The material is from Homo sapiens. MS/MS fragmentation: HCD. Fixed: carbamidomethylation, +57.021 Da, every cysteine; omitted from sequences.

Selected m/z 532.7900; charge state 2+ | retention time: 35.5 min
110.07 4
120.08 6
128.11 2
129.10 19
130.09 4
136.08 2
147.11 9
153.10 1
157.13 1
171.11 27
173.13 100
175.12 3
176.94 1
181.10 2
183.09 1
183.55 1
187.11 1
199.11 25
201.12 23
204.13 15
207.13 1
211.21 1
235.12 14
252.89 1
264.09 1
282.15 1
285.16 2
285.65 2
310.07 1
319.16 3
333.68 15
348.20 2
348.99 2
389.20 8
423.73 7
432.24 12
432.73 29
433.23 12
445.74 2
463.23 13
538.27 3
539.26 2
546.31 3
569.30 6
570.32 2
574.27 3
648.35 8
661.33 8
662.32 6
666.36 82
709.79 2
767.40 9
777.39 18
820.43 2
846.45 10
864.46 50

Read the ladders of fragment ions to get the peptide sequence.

The neutral mass calculated from the precursor m/z 532.7900 and charge 2+ is 1063.565 Da.

y-ion series, C-terminus onward, starting at 19.018 (water plus a proton):
y1 147.11: +128.09 = K
y2 204.13: +57.02 = G
y3 319.16: +115.03 = D
y4 432.24: +113.08 = L/I
y5 569.30: +137.06 = H
y6 666.36: +97.06 = P
y7 767.40: +101.04 = T
y8 864.46: +97.06 = P
Interval from the last y ion to the full peptide (MH+): 200.11 = possibly L/I + S, or T + V (order not shown)

Reading, N- to C-terminus: <gap 200.11>PTPHLDGK (unresolved stretches are given as masses). Any L could be I.

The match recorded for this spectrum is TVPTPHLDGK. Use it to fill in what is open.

200.11 Da is TV, whose residues add up to 200.116.
The whole peptide comes to 1063.566 Da, against 1063.565 measured.

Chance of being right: 99%
What each peak is:
a2 173.13
y6 666.36
y8 864.46
y8++ 432.73
int. PT-CO 171.11
int. PT 199.11
b2 201.12
y1-H2O 129.10
y6++ 333.68
y2 204.13
int. PH 235.12
int. PHLD 463.23
y4 432.24
y8-H2O 846.45
y7 767.40
y1 147.11
y6-H2O 648.35
int. PTPHLD 661.33
y8-H2O++ 423.73
y5 569.30
immonium H 110.07
y1-NH3 130.09
y3 319.16
int. PTPHL 546.31
int. PT-H2O 181.10
y5++ 285.16
int. PHL 348.20
y2-NH3 187.11
int. PH-CO 207.13